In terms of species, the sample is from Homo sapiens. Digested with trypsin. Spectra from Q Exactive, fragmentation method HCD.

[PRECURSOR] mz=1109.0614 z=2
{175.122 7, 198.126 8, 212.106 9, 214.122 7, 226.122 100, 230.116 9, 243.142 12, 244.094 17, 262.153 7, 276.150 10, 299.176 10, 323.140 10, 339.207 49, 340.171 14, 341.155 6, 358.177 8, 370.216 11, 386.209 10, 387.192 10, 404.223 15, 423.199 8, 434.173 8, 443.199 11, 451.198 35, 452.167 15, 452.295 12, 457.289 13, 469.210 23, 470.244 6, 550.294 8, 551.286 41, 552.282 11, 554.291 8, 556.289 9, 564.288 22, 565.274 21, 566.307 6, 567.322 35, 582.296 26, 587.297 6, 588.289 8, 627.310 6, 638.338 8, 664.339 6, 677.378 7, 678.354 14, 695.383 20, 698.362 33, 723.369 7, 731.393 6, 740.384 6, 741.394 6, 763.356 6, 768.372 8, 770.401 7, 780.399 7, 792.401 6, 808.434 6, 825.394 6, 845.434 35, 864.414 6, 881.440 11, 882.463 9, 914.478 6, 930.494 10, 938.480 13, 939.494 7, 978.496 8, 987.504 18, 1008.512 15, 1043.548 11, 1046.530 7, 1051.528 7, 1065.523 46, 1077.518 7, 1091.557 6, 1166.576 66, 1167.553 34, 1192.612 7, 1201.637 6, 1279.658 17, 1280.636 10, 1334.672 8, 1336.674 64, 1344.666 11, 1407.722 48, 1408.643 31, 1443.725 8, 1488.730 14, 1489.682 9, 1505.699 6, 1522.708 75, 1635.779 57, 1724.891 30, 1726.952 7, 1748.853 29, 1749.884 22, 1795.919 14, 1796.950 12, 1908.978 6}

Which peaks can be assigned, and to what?
276.150 y2
404.223 y3
551.286 y4
698.362 y5
845.434 y6
1008.512 y7
1065.523 y8
1166.576 y9
1279.658 y10
1336.674 y11
1407.722 y12
1522.708 y13
1635.779 y14
987.504 y17²⁺
244.094 b2
341.155 b3
469.210 b4
582.296 b5
695.383 b6
881.440 b8
938.480 b9
1051.528 b10
386.209 y3-H2O
387.192 y3-NH3
1505.699 y13-NH3
930.494 y16-NH3²⁺
978.496 y17-H2O²⁺
323.140 b3-H2O
451.198 b4-H2O
564.288 b5-H2O
565.274 b5-NH3
677.378 b6-H2O
678.354 b6-NH3
792.401 b7-H2O
864.414 b8-NH3
1192.612 b12-NH3
1795.919 b16-H2O
198.126 internal PQ-CO
212.106 internal NP
226.122 internal PQ
339.207 internal PQL
452.295 internal PQLL
567.322 internal PQLLD

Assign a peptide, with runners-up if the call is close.
ENPQLLDAGITGYFFFQEK
Est. probability: 0.99

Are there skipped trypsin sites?
None present.

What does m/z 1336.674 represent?
At m/z 1336.674 the ion is y11, which denotes the last 11 residues (GITGYFFFQEK), charge 1+.

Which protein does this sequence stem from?
Protein O-glucosyltransferase 3 (POGLUT3, Q7Z4H8), residues 331 to 349.